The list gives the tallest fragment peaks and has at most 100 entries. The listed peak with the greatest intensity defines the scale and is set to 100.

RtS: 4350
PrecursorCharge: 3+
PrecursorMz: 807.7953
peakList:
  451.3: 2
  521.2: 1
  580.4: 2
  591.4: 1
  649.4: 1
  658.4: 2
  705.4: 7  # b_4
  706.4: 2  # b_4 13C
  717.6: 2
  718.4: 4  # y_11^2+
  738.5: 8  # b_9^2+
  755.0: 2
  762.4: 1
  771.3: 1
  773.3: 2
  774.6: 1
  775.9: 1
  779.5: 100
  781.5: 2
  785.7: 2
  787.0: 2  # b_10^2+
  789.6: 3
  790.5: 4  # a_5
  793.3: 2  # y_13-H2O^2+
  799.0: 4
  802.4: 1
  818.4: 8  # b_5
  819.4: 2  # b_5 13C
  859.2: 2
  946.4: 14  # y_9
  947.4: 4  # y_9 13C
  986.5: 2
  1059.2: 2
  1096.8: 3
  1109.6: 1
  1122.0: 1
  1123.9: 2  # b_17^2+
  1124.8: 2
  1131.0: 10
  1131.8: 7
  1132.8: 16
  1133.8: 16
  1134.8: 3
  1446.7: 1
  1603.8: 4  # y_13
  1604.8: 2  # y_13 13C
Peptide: [+304.2071]-GTQNIPAGK[+304.2071]PSLQTSSAR (confidence 0.99)
Molecular formula: C91[13C]14H179N27[15N]4O33
Bonds covered: 6 of 17
Protein match: Transcriptional repressor p66-alpha (GATAD2A, Q86YP4)
Protein positions: 196-213
Precursor neutral mass: 2420.364 Da
Order not fixed by the main ion series: G1-N4, P6-A7, G8-K9, S11-A17

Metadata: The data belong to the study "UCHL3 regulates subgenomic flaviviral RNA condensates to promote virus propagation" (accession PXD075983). Taxon: Homo sapiens. The sample: strain: HEK293; material: streptavidin pulldown of cell lysate; extract: biotinylated proteins (BASU proximity labelling, streptavidin enrichment); mixed conditions: ZIKV sfRNA-BoxB or control RNA motif, Zika virus or mock infection. The proteins were cleaved with trypsin. For these measurements the instrument was Q Exactive HF and fragmentation was done by CID. The fragment scans are low resolution (about ±0.5 m/z).